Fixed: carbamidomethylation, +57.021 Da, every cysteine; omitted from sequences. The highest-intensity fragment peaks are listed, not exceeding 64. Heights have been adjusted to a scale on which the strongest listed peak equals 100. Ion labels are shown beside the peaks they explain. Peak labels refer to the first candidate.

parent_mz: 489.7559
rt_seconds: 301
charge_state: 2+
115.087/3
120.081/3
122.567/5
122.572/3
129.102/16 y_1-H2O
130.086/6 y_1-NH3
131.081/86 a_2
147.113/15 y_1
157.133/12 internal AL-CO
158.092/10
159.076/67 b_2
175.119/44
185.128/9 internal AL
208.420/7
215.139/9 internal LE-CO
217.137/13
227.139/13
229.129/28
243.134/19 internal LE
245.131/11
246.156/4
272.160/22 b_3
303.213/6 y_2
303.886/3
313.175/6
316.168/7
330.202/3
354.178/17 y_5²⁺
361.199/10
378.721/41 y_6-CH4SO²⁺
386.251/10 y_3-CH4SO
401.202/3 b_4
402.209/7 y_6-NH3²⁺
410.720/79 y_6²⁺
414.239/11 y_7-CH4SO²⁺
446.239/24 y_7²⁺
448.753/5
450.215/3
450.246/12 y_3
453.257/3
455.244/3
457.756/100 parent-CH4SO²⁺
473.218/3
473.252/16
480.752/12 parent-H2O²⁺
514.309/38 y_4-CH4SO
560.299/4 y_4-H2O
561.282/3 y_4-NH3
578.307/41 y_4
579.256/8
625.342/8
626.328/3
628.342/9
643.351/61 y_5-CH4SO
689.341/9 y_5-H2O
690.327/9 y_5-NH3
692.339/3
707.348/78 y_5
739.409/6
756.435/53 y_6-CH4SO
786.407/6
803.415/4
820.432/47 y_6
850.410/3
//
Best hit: SALEQM(+15.99)RK
ID confidence: high, 99%
Mods: oxidation on M6; Theoretical neutral mass: 977.4964 Da; Error: +0.8 ppm; Matched intensity: 78%; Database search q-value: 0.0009; Organism: Homo sapiens; Order taken from the database: none

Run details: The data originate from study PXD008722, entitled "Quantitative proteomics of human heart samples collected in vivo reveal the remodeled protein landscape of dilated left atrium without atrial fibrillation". The sample was obtained from Homo sapiens. The sample: material: right atrium biopsy; clinical group: mitral valve regurgitation; fraction: 7. Enzyme used for proteolysis: trypsin. Which instrument and fragmentation? Q Exactive and HCD.